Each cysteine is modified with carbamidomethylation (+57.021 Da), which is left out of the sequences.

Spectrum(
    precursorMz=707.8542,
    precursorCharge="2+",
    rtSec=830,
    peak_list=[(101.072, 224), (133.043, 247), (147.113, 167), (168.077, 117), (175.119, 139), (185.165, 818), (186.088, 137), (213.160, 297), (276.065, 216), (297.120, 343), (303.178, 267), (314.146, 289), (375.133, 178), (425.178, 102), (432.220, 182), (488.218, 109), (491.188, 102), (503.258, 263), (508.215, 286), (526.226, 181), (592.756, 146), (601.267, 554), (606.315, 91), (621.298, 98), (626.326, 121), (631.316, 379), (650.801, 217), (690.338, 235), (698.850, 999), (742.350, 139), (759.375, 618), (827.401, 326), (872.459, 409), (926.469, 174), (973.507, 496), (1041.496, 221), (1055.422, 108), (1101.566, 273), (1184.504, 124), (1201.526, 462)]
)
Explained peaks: y1 175.119, y2 303.178, y3 432.220, y4 503.258, y5 631.316, y6 759.375, y7 872.459, y8 973.507, y9 1101.566, b2 186.088, b3 314.146, y6-NH3 742.350, y10-H2O 2+ 606.315, b2-H2O 168.077, b3-NH3 297.120, b4-NH3 425.178, b5-NH3 526.226, a1 101.072, parent-H2O 2+ 698.850
Peptide: QGQQTLQQAEQR (high)
Mods: none | Chemical formula: C56H95N21O22 | Theoretical neutral mass: 1413.6961 Da | Mass error: -1.6 ppm | Matched intensity: 52% | Bonds covered: 10 of 11 | Observed mass: 1413.694 Da | Order taken from the database: Q1-G2

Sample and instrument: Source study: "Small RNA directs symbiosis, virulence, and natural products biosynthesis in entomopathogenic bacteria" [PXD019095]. Sample from Photorhabdus laumondii. enzyme=trypsin. The data come from Q Exactive.